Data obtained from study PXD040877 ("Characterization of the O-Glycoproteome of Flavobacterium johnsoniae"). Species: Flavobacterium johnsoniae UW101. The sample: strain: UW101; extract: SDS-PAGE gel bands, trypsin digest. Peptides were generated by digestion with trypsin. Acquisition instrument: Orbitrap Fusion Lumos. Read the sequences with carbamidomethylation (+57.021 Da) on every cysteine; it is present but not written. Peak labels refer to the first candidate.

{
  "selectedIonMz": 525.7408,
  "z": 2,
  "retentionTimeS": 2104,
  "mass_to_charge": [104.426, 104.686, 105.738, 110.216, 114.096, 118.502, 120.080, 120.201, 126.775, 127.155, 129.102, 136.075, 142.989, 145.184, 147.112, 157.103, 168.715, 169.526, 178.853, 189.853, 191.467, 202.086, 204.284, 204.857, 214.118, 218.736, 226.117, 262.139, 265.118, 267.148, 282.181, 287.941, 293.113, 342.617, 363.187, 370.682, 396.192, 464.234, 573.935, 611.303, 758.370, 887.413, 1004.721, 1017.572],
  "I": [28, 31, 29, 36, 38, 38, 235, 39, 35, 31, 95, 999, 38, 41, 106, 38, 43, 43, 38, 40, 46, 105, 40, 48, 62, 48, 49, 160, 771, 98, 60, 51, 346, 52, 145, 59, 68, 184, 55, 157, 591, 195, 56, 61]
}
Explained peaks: 147.112: y1 +K, 262.139: y2 +D, 363.187: y3 +T, 464.234: y4 +T, 611.303: y5 +F, 758.370: y6 +F, 887.413: y7 +E, 293.113: b2 +YE, 129.102: y1-H2O, 370.682: y6-H2O^2+, 265.118: a2, 396.192: internal FFT, 120.080: imm F, 136.075: imm Y
Best match: YEFFTTDK
Conf.: 99%
Other candidates: none in contention
PTMs: none
Formula: C50H67N9O16
Mass error: -3.4 ppm
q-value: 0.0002
Protein: MORN repeat protein (Fjoh_0610, A5FMC4)
Residues: 37-44
Species: Flavobacterium johnsoniae
Precursor neutral mass: 1049.467 Da